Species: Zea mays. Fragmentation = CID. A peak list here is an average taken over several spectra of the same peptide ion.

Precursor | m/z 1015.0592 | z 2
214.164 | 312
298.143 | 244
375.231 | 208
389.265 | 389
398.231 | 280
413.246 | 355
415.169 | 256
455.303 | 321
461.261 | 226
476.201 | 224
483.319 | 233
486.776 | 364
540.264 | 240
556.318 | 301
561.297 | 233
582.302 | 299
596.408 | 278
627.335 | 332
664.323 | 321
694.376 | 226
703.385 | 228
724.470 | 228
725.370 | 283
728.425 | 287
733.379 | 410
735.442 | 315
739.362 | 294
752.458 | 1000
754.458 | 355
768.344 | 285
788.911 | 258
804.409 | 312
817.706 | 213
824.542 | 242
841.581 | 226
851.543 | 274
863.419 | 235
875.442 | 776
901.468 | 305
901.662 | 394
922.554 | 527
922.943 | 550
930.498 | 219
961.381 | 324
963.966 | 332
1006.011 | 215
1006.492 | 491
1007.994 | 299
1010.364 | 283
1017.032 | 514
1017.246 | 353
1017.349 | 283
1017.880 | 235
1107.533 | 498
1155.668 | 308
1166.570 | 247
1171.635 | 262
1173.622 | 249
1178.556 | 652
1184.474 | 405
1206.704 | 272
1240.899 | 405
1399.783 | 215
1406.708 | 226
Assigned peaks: {"561.297": "y5", "733.379": "y7", "804.409": "y8", "875.442": "y9", "1006.492": "y10", "1107.533": "y11", "1178.556": "y12", "752.458": "b8", "851.543": "b9", "922.554": "b10", "735.442": "b8-NH3", "724.470": "a8", "1006.011": "p-H2O++"}
Candidate: IGAGLVLQVATMAATAAVESR (confidence 90%)
PTMs: none
Molecular formula: C87H153N25O28S
Monoisotopic mass: 2028.1038 Da
Explained intensity: 28%
Order not fixed by the main ion series: I1-Q8, T15-A16, A17-R21